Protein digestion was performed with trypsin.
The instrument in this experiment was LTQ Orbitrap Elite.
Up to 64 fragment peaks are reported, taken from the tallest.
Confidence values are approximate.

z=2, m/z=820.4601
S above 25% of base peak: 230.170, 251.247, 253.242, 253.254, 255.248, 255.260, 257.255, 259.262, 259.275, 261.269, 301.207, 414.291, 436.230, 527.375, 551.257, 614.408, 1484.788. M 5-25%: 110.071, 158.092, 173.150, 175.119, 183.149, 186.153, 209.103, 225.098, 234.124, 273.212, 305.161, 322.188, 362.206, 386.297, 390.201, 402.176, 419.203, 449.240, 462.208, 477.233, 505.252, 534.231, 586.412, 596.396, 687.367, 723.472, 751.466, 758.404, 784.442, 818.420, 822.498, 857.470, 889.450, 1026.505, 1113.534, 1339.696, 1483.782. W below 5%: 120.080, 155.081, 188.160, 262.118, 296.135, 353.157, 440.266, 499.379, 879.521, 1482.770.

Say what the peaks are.
* 436.23 = y3
* 230.17 = tag ion
* 301.21 = b1
* 614.41 = b4
* 414.29 = b2
* 551.26 = y4
* 527.38 = b3
* 175.12 = y1
* 273.21 = a1
* 110.07 = imm(H)
* 751.47 = b5
* 386.30 = a2
* 419.20 = y3-NH3
* 723.47 = a5
* 889.45 = y8
* 305.16 = y2-NH3
* 818.42 = y7
* 1026.51 = y9
* 322.19 = y2
* 234.12 = internal NF-CO
* 225.10 = internal SH
* 586.41 = a4
* 1113.53 = y10
* 596.40 = b4-H2O
* 158.09 = y1-NH3
* 209.10 = internal HA
* 822.50 = b6
* 534.23 = y4-NH3
* 440.27 = b7²⁺
* 499.38 = a3
* 353.16 = internal SHAG
* 879.52 = b7
* 296.14 = internal SHA
* 155.08 = internal GP
* 120.08 = imm(F)
* 262.12 = internal NF

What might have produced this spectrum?
(+229.16)-ALLSHAGPLN(+0.98)NFR
Chance of being right: 99%

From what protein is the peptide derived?
Vitellinogen open beta-sheet domain-containing protein (MGAL_10B011716, A0A8B6HL13), residues 1660 to 1672.